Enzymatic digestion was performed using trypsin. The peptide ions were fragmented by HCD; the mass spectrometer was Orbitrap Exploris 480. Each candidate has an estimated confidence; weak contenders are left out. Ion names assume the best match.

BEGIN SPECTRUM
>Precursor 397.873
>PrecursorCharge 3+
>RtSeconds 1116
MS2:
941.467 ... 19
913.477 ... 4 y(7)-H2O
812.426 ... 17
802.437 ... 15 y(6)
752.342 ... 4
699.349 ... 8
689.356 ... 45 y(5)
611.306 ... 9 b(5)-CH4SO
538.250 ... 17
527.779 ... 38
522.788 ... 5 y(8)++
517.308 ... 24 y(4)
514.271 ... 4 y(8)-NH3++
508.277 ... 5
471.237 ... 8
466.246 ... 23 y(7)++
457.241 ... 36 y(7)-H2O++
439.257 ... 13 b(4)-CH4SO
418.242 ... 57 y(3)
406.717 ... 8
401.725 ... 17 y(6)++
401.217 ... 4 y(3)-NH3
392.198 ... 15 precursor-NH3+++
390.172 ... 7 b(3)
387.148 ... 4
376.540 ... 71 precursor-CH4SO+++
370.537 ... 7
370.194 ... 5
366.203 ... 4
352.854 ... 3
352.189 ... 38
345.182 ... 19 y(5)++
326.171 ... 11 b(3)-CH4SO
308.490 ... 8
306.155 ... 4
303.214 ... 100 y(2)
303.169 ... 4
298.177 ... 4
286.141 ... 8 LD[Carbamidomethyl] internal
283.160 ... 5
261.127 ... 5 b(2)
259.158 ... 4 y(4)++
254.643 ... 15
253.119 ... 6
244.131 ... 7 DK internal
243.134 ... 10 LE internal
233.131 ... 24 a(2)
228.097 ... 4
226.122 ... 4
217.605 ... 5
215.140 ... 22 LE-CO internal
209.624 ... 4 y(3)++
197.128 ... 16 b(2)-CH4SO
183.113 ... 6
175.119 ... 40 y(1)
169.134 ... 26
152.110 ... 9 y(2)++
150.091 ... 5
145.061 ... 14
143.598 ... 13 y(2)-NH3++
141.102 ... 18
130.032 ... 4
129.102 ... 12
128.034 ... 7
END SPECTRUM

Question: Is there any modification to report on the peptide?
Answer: Yes. Reportable: oxidation on M1 and carbamidomethylation on D5.

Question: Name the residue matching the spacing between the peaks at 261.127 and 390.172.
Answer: The peaks are 129.045 apart, matching glutamate (E) with residue mass 129.043.

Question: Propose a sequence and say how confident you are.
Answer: M[Oxidation]LELD[Carbamidomethyl]VDKR
Probability correct: 90%

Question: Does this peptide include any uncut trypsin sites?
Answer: Cleavage did not occur after K8; the total is 1.